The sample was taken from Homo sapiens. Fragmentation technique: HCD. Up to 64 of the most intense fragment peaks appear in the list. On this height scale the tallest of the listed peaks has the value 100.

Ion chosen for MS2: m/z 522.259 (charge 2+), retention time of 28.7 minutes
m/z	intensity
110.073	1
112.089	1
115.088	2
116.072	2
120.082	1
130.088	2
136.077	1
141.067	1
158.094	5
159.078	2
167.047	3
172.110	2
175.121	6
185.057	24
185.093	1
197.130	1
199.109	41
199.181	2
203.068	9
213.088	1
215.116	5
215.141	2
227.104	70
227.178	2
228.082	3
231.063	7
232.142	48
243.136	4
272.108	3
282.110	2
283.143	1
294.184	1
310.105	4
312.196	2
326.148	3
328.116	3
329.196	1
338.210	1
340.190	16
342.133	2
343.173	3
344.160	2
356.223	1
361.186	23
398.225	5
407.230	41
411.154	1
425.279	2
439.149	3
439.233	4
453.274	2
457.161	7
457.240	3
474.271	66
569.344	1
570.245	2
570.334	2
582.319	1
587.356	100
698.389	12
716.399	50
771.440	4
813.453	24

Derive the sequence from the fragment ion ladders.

The 2+ precursor ion, m/z 522.259, has neutral mass 1042.503 Da.

y series, C-terminal residue first, counted from water plus a proton (19.018):
y1 175.121: +156.103 = R
y2 232.142: +57.021 = G
y3 361.186: +129.044 = E
y4 474.271: +113.085 = L/I
y5 587.356: +113.085 = L/I
y6 716.399: +129.043 = E
y7 813.453: +97.054 = P
Last y ion to MH+: 230.06 = maybe D + D

b fragments, read from the N-terminus, starting with one proton (1.007):
b2 231.063: +230.056 = maybe D + D
b3 328.116: +97.053 = P
b4 457.161: +129.045 = E
b5 570.245: +113.084 = L/I

The steps fix <230.056>PELLEGR, where a mass stands for residues that they leave open. L is written for L/I.

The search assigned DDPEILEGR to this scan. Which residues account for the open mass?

Gap 230.056 -> DD (230.054)
Peptide mass: 1042.493 Da (calculated).

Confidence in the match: almost certain, 99%
Assignments:
587.356: y5
227.104: int PE
474.271: y4
716.399: y6
232.142: y2
407.230: y7²⁺
199.109: int PE-CO
813.453: y7
361.186: y3
340.190: int PEI
698.389: y6-H2O
203.068: a2
457.161: b4
231.063: b2
175.121: y1
398.225: y7-H2O²⁺
158.094: y1-NH3
215.116: y2-NH3
310.105: b3-H2O
243.136: int EI
457.240: y4-NH3
439.149: b4-H2O
343.173: y3-H2O
328.116: b3
227.178: int IL
453.274: int PEIL
342.133: int DPE
199.181: int IL-CO
344.160: y3-NH3
570.245: b5
215.141: int EI-CO
570.334: y5-NH3
112.089: immonium R-NH3
582.319: int PEILE
356.223: int EIL
294.184: y5²⁺
569.344: y5-H2O
338.210: int EIL-H2O
185.093: int DP-CO
213.088: int DP